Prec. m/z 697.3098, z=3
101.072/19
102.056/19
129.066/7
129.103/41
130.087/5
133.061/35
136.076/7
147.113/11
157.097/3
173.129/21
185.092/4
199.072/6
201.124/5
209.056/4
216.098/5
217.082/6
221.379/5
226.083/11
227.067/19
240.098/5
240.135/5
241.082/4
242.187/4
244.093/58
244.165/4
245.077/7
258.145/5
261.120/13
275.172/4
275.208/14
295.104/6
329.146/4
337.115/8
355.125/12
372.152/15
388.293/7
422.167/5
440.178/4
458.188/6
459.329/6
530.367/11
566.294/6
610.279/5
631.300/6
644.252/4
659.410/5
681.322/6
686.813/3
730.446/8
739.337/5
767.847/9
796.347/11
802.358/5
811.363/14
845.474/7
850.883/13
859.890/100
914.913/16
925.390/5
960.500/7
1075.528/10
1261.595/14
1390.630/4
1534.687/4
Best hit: DQQPSGSEGEDDDAEAALKK
Confidence in the match: 99%
Formula: C83H132N24O39 | Theoretical neutral mass: 2088.9084 Da | Mass error: -0.4 ppm | Intensity explained: 74% | Neutral mass: 2088.908 Da | Order taken from the database: D1-Q2, G9-E10
Fragment assignments: 859.890 y17^2+, 244.093 b2, 129.103 y1-H2O, 227.067 b2-NH3, 101.072 imm Q, 102.056 imm E, 914.913 y18-H2O^2+, 372.152 b3, 1261.595 y12, 275.208 y2, 811.363 y16^2+, 850.883 y17-H2O^2+, 355.125 b3-NH3, 226.083 b2-H2O, 147.113 y1, 530.367 y5, 1075.528 y10, 767.847 y15^2+, 730.446 y7, 245.077 int. ED, 388.293 y3, 845.474 y8, 960.500 y9, 459.329 y4, 199.072 int. SE-H2O, 631.300 y12^2+, 458.188 int. PSGSE, 217.082 int. SE, 216.098 a2, 659.410 y6, 739.337 y14^2+, 802.358 y16-H2O^2+, 130.087 y1-NH3, 242.187 int. LK, 185.092 int. PS, 1390.630 y13, 329.146 int. PSGS, 1534.687 y15, 686.813 y13-H2O^2+, 157.097 int. PS-CO

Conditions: The sample comes from Homo sapiens. The enzyme used for digestion was trypsin. Note that fragmentation was by HCD.